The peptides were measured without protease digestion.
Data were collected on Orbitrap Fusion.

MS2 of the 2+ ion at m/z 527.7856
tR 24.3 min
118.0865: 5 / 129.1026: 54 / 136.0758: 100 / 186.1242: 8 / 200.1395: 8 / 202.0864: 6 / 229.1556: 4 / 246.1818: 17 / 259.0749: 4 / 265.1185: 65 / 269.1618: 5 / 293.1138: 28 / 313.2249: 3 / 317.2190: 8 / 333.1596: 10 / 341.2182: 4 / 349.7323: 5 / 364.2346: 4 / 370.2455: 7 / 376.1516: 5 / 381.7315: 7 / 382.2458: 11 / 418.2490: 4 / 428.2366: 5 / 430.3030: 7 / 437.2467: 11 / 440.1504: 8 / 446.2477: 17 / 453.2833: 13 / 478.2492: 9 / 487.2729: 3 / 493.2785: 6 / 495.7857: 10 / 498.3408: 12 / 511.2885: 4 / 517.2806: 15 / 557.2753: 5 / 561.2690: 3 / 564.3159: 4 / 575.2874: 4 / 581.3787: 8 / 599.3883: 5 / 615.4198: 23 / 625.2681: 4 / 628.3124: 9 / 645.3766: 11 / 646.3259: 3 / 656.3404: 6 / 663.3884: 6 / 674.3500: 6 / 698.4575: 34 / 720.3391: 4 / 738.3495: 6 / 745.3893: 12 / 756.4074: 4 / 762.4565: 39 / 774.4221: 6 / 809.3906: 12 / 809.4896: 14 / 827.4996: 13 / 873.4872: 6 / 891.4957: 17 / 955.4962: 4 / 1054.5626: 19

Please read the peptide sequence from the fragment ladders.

The precursor sits at m/z 527.7856 with charge 2+, so the neutral mass is 1053.557 Da.

The y ladder begins at 19.018 (water plus a proton) and is read from the C-terminus:
y1 118.0865: +99.0687 = V
y2 246.1818: +128.0953 = K
y3 317.2190: +71.0372 = A
y4 430.3030: +113.0840 = L/I
y6 615.4198: +185.1168 = perhaps G + K (order unknown)
y7 762.4565: +147.0367 = M(+15.99)
y8 891.4957: +129.0392 = E
The whole peptide (MH+) lies 163.07 above the last y ion, matching Y

b series, reading in from the N-terminus, initial value a proton (1.007):
b2 293.1138: +292.1065 = perhaps E + Y (order unknown)
b3 440.1504: +147.0366 = M(+15.99)
b5 625.2681: +185.1177 = perhaps G + K (order unknown)
b6 738.3495: +113.0814 = L/I
b7 809.3906: +71.0411 = A
From the last b ion to the whole peptide (MH+, less water): 227.16 = perhaps K + V (order unknown)

What the steps support is YEM[Oxidation]<gap 185.1177>LAKV; they leave the rest open. L is written for L/I.

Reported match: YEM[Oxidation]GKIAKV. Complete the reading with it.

GK weighs 185.116, for the gap of 185.1177.
Whole peptide: calculated 1053.553 Da, measured 1053.557.

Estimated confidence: 99%
Matched peaks:
- 118.0865: y1
- 246.1818: y2
- 317.2190: y3
- 430.3030: y4
- 615.4198: y6
- 762.4565: y7
- 381.7315: y7^2+
- 891.4957: y8
- 293.1138: b2
- 440.1504: b3
- 625.2681: b5
- 738.3495: b6
- 809.3906: b7
- 229.1556: y2-NH3
- 698.4575: y7-CH4SO
- 349.7323: y7-CH4SO^2+
- 827.4996: y8-CH4SO
- 873.4872: y8-H2O
- 437.2467: y8-H2O^2+
- 376.1516: b3-CH4SO
- 561.2690: b5-CH4SO
- 674.3500: b6-CH4SO
- 720.3391: b6-H2O
- 745.3893: b7-CH4SO
- 265.1185: a2
- 495.7857: parent-CH4SO^2+
- 1054.5626: parent
- 186.1242: internal GK
- 200.1395: internal AK
- 313.2249: internal KIA
- 333.1596: internal M[Oxidation]GK
- 370.2455: internal GKIA
- 446.2477: internal M[Oxidation]GKI
- 136.0758: immonium Y